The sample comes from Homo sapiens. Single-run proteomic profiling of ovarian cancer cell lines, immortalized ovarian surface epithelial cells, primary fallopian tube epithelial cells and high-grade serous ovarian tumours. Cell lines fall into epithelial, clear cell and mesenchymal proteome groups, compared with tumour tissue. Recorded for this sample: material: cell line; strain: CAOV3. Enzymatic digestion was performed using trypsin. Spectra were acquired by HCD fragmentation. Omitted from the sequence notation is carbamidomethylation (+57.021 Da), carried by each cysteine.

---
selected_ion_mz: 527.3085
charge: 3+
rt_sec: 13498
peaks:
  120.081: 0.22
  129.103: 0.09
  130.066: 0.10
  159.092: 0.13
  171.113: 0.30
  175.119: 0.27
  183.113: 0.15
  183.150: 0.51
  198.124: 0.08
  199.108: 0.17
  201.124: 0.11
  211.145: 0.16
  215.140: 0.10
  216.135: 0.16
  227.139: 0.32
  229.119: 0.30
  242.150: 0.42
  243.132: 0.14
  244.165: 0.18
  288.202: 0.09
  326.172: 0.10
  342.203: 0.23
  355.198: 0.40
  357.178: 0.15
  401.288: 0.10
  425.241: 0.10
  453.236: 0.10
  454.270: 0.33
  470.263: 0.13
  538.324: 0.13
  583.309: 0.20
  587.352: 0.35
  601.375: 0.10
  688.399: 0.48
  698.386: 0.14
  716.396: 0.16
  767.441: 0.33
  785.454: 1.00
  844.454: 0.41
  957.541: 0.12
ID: (+42.01)-ALQVELVPTGEIIR (prob. 0.99)
PTMs: acetylation on the N-terminus; Formula: C71H122N18O22; Error: +3.5 ppm; Share of listed intensity explained: 65%; Source protein: Unconventional myosin-Ic (MYO1C, O00159); Location: 2-15; Neutral mass: 1578.904 Da
Fragment assignments: {"internal-PT-CO": 171.11, "y_1": 175.12, "internal-PT": 199.11, "internal-VE-CO": 201.12, "internal-EL-CO": 215.14, "b_2": 227.14, "internal-VE": 229.12, "internal-LQ": 242.15, "internal-EL": 243.13, "y_2": 288.20, "internal-VEL": 342.20, "b_3": 355.20, "internal-QVE": 357.18, "y_3": 401.29, "b_4": 454.27, "internal-LQVE": 470.26, "b_5": 583.31, "y_5": 587.35, "y_6": 688.40, "y_7-H2O": 767.44, "y_7": 785.45}